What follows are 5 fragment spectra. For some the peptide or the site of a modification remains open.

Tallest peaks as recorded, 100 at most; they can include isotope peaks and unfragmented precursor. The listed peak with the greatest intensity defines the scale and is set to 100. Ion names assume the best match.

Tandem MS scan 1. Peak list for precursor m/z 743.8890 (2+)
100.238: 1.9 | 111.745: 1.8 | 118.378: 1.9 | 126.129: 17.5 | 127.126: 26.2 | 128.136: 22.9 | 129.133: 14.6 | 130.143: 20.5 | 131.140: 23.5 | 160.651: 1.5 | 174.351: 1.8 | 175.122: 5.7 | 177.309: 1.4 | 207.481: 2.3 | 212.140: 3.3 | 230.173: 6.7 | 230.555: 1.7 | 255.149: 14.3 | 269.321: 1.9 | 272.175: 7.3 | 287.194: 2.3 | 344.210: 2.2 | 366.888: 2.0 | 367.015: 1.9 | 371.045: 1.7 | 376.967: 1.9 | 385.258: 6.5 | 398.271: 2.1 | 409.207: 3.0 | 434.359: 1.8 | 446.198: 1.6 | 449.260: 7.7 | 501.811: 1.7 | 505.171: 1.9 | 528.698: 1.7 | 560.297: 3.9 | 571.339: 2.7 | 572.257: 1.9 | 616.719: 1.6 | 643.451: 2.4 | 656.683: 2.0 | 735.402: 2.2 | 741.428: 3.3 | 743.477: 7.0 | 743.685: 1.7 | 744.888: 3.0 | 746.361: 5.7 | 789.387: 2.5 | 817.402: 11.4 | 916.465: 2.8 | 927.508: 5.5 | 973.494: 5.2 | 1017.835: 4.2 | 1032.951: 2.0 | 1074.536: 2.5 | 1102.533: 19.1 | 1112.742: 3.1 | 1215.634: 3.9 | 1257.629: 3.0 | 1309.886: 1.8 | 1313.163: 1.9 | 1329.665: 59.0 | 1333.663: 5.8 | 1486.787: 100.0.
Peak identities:
  175.122 y1
  272.175 y2
  385.258 y3
  741.428 y7
  927.508 y9
  287.194 b1
  344.210 b2
  560.297 b4
  746.361 b6
  817.402 b7
  916.465 b8
  973.494 b9
  1102.533 b10
  1215.634 b11
  255.149 y2-NH3
  1074.536 a10
  1486.787 parent
  230.173 cleaved tag
  126.129 reporter ion
  127.126 reporter ion
  128.136 reporter ion
  129.133 reporter ion
  130.143 reporter ion
  131.140 reporter ion
Peptide: (tmt)-GGSQ(deam)GEAVGELPR
Certainty: confident
Share of listed intensity explained: 68% | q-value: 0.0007

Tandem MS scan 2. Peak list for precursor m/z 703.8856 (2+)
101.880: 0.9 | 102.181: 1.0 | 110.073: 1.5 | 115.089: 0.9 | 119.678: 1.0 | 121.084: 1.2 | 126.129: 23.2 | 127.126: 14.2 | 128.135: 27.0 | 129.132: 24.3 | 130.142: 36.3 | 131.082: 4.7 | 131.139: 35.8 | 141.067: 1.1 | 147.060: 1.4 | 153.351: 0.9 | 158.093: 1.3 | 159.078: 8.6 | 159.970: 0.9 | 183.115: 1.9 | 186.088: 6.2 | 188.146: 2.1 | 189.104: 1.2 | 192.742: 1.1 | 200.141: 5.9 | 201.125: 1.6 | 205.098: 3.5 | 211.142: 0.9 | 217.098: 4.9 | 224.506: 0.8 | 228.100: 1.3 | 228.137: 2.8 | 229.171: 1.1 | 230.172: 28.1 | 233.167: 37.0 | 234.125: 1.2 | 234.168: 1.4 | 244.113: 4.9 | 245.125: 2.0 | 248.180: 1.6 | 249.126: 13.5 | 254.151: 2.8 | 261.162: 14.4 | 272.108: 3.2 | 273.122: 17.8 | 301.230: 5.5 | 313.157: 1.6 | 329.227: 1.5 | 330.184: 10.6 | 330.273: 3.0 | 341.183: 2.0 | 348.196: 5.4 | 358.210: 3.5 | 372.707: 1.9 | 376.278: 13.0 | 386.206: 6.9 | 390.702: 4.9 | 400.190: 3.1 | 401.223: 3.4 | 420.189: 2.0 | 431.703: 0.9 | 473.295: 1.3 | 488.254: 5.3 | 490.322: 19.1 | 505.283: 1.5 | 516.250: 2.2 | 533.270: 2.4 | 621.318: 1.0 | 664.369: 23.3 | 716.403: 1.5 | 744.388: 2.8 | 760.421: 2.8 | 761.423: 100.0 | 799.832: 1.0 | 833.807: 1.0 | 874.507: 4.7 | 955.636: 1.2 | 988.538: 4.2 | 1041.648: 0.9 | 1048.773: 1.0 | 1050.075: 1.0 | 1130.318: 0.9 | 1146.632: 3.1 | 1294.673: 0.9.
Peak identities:
  376.278 y1
  490.322 y2
  664.369 y3
  761.423 y4
  874.507 y5
  261.162 b2
  348.196 b3
  533.270 b5
  473.295 y2-NH3
  330.184 b3-H2O
  401.223 b4-H2O
  516.250 b5-NH3
  233.167 a2
  505.283 a5
  131.082 internal-SA-CO
  141.067 internal-SA-H2O
  158.093 internal-AN-CO
  159.078 internal-SA
  183.115 internal-IS-H2O
  186.088 internal-AN
  200.141 internal-NL-CO
  201.125 internal-IS
  228.137 internal-NL
  244.113 internal-PC(pam)-CO
  272.108 internal-PC(pam)
  273.122 internal-SAN
  386.206 internal-ISAN
  230.172 cleaved tag
  126.129 reporter ion
  127.126 reporter ion
  128.135 reporter ion
  129.132 reporter ion
  130.142 reporter ion
  131.139 reporter ion
  234.168 a2 isotope
Peptide: FISANLPC(pam)NK(tmt)
Certainty: confident
Share of listed intensity explained: 82% | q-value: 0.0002

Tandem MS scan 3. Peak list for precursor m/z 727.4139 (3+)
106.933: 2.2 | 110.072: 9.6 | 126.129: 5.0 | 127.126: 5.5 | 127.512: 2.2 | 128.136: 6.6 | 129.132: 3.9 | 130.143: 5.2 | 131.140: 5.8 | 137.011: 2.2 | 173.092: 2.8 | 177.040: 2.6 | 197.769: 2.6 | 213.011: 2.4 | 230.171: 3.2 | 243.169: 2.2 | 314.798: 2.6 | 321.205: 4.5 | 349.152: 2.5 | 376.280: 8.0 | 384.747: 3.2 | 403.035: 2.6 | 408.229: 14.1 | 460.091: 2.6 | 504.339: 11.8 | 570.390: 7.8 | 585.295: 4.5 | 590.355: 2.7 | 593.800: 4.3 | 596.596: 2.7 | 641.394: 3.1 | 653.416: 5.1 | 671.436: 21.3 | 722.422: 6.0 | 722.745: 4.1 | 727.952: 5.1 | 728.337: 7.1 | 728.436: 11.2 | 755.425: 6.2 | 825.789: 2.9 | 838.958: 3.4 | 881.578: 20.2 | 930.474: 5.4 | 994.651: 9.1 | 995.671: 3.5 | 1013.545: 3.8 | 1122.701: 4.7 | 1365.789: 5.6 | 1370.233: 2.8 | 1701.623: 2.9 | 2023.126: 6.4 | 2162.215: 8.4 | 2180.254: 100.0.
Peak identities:
  376.280 y1
  504.339 y2
  641.394 y3
  321.205 y3^2+
  408.229 y4^2+
  930.474 y5
  593.800 y7^2+
  755.425 y10^2+
  570.390 b3
  671.436 b4
  881.578 b6
  994.651 b7
  1122.701 b8
  1365.789 b10
  838.958 b12^2+
  585.295 y7-NH3^2+
  653.416 b4-H2O
  2180.254 parent
  110.072 imm(H)
  230.171 cleaved tag
  126.129 reporter ion
  127.126 reporter ion
  128.136 reporter ion
  129.132 reporter ion
  130.143 reporter ion
  131.140 reporter ion
Peptide: (tmt)-NILTPLLQQDC(pam)HQK(tmt)
Certainty: confident
Share of listed intensity explained: 73% | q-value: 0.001

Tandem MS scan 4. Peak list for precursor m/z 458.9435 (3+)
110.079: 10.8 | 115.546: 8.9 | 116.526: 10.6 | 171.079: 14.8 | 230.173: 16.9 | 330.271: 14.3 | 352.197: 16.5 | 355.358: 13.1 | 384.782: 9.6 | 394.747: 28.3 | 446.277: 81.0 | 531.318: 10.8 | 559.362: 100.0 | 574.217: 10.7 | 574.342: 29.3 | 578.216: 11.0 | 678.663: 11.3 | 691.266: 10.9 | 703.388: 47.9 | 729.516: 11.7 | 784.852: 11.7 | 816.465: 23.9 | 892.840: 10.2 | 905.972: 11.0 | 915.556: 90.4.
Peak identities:
  446.277 y4
  559.362 y5
  574.342 b3
  703.388 b4
  352.197 b4^2+
  816.465 b5
  230.173 cleaved tag
Peptide: TDK(tmt)ELIATVR
Certainty: leaning

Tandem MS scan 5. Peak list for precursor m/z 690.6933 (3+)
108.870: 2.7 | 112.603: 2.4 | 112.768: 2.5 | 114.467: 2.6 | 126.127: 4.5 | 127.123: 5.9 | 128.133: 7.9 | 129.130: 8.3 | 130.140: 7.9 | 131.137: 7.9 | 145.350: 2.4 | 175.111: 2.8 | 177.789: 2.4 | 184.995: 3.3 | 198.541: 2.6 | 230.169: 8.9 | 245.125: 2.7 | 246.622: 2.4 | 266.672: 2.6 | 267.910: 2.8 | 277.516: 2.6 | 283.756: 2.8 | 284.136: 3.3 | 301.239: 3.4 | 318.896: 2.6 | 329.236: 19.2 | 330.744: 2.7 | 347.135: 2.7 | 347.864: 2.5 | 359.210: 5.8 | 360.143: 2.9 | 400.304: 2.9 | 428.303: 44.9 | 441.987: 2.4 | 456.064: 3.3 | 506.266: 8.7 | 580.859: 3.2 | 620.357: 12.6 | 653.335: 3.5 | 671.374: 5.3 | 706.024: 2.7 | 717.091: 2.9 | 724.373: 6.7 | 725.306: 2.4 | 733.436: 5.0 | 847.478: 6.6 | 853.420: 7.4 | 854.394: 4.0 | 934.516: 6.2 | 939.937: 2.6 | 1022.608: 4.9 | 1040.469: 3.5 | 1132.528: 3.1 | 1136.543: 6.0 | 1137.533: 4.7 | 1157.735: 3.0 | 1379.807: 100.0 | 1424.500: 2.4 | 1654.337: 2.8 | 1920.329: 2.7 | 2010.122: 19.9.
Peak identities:
  506.266 y4
  653.335 y5
  724.373 y6
  853.420 y7
  1136.543 y9
  620.357 b3
  733.436 b4
  847.478 b5
  934.516 b6
  245.125 y4-NH3^2+
  230.169 cleaved tag
  126.127 reporter ion
  127.123 reporter ion
  128.133 reporter ion
  129.130 reporter ion
  130.140 reporter ion
  131.137 reporter ion
Peptide: K(tmt)FDLNSPWEAFPAYR
Certainty: confident
Share of listed intensity explained: 28% | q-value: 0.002

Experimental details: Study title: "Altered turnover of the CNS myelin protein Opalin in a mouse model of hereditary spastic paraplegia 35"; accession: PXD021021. Species of origin: Mus musculus. The peptides come from proteins digested with trypsin. Mass spectrometer: LTQ Orbitrap Velos. Peaks come from MaxQuant's processed lists, in which most multiply charged fragments are given as 1+.